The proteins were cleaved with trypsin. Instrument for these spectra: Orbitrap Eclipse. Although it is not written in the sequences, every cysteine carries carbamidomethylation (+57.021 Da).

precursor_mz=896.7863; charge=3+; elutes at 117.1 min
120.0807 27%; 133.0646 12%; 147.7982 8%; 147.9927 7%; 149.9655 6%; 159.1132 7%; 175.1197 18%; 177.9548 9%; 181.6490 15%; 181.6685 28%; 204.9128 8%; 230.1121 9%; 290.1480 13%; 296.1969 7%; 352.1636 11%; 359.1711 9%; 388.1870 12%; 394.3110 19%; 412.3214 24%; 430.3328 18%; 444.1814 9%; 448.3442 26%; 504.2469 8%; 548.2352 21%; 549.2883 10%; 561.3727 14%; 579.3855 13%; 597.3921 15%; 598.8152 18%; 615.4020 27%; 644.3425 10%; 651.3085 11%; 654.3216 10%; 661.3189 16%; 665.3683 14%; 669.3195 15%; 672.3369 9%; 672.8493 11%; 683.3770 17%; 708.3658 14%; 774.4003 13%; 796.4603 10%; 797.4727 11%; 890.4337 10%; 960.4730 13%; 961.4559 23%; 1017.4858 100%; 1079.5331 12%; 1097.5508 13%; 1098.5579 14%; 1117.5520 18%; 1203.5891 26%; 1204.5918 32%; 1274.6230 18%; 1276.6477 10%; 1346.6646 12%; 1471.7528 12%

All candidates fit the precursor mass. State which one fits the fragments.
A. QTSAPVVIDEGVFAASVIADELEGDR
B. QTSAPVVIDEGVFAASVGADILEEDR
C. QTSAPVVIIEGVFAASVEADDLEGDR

Candidate B: QTSAPVVIDEGVFAASVGADILEEDR. The b and y ions that match come to 10 for A, 14 for B and 6 for C.

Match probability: 0.99
Peak annotations:
  175.1197 y1
  290.1480 y2
  548.2352 y4
  661.3189 y5
  774.4003 y6
  960.4730 y8
  1017.4858 y9
  1203.5891 y11
  1274.6230 y12
  230.1121 b2
  388.1870 b4
  683.3770 b7
  796.4603 b8
  1097.5508 b11
  1098.5579 y10-H2O
  665.3683 b7-H2O
  1079.5331 b11-H2O
  296.1969 internal PVV
  120.0807 imm(F)
  1204.5918 y11 isotope